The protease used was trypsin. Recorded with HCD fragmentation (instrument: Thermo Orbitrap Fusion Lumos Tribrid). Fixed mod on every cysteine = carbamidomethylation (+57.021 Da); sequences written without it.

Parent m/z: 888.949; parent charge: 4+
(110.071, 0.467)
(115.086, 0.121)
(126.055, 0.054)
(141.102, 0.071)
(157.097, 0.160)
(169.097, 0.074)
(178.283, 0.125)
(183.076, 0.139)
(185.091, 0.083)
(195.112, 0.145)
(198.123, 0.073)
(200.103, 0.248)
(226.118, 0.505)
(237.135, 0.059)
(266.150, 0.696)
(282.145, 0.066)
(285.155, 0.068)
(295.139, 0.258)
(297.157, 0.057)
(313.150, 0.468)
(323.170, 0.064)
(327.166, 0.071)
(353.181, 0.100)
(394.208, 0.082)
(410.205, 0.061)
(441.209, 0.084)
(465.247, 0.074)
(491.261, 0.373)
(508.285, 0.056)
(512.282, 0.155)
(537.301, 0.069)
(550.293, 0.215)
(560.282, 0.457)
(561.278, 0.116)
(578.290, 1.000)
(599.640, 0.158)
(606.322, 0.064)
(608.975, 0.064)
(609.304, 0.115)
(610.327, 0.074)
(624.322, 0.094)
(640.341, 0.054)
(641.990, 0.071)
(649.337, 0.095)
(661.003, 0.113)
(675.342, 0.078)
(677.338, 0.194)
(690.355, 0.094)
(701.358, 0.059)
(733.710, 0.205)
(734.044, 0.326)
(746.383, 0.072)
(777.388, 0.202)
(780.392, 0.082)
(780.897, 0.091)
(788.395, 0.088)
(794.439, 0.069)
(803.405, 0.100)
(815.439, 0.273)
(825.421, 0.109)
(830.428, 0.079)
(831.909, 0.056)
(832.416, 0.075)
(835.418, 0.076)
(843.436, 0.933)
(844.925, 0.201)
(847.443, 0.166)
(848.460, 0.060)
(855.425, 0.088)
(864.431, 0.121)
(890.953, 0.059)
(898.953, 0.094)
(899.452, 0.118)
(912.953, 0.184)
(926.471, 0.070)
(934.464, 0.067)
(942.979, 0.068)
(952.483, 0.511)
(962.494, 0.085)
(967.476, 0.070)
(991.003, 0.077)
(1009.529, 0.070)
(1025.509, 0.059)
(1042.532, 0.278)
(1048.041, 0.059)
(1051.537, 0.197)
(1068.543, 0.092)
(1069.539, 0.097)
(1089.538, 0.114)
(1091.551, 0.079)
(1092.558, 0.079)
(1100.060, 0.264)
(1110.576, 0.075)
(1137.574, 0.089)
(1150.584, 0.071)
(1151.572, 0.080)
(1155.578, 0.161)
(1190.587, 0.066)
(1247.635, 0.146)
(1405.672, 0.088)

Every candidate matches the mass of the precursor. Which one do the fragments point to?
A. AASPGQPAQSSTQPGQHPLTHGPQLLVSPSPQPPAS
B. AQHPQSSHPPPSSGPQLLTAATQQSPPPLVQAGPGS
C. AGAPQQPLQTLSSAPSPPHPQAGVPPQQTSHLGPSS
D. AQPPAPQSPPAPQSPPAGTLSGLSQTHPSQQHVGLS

D, namely AQPPAPQSPPAPQSPPAGTLSGLSQTHPSQQHVGLS. The b and y ions that match come to 5 for A, 1 for B, 6 for C and 20 for D.

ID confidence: almost certain
Peak labels:
imm(H): 110.071
b(2)-NH3: 183.076
b(2): 200.103
internal PAG: 226.118
internal PPA: 266.150
internal SPP: 282.145
internal PQS-H2O: 295.139
b(3): 297.157
internal PQS: 313.150
internal QPP: 323.170
internal PAGT: 327.166
internal SPPA: 353.181
b(4): 394.208
internal PQSP: 410.205
internal PSQQ: 441.209
b(5): 465.247
internal PPAPQ: 491.261
y(5): 512.282
internal PPAGTL: 537.301
internal PPAPQS: 578.290
y(6): 640.341
internal PSQQHV: 677.338
b(7): 690.355
y(21)+++: 701.358
y(22)+++: 733.710
y(22)+++ isotope: 734.044
b(8): 777.388
y(15)++: 788.395
y(16)++: 831.909
y(16)++ isotope: 832.416
y(8): 855.425
y(9)-H2O: 934.464
y(9): 952.483
b(11)-NH3: 1025.509
b(11): 1042.532
y(21)++: 1051.537
y(10): 1089.538
y(22)-NH3++: 1091.551
y(22)++: 1100.060
y(11): 1190.587
y(13): 1405.672